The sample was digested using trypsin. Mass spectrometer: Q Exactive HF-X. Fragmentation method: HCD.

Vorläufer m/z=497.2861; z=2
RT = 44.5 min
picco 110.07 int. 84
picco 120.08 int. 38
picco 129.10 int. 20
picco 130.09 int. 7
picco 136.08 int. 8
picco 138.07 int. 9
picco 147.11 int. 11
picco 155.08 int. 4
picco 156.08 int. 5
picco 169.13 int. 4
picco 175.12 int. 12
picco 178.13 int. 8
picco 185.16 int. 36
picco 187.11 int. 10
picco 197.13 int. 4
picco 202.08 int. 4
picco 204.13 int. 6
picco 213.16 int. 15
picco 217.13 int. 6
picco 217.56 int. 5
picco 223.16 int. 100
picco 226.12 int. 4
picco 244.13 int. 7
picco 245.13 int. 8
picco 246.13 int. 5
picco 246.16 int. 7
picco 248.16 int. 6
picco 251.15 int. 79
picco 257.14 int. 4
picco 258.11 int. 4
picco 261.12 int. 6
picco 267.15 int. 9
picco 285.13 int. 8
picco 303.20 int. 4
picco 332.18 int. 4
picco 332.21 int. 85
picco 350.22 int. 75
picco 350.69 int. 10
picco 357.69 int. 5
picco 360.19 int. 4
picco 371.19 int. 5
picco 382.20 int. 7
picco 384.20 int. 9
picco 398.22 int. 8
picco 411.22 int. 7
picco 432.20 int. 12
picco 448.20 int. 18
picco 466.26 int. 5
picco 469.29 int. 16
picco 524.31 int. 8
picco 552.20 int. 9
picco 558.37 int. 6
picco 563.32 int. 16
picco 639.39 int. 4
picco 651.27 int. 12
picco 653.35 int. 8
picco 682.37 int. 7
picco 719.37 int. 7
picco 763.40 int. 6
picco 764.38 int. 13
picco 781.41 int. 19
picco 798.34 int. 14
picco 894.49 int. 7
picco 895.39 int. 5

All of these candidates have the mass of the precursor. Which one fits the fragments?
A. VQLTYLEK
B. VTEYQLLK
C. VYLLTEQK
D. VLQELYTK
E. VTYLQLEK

D: VLQELYTK.

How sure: 0.99
Peaks accounted for: y1-H2O (129.10); y1-NH3 (130.09); imm Y (136.08); y1 (147.11); a2 (185.16); b2 (213.16); y2 (248.16); y6-H2O++ (382.20); y3 (411.22); y4 (524.31); y5 (653.35); y6-H2O (763.40); y6-NH3 (764.38); y6 (781.41); y7 (894.49)
Likely co-fragmented peptide: VPFVC(cam)GC(cam)R, 2+, precursor 497.73. Ions: y1 (175.12); b2 (197.13); y4 (552.20); y5 (651.27); y6 (798.34); y7 (895.39)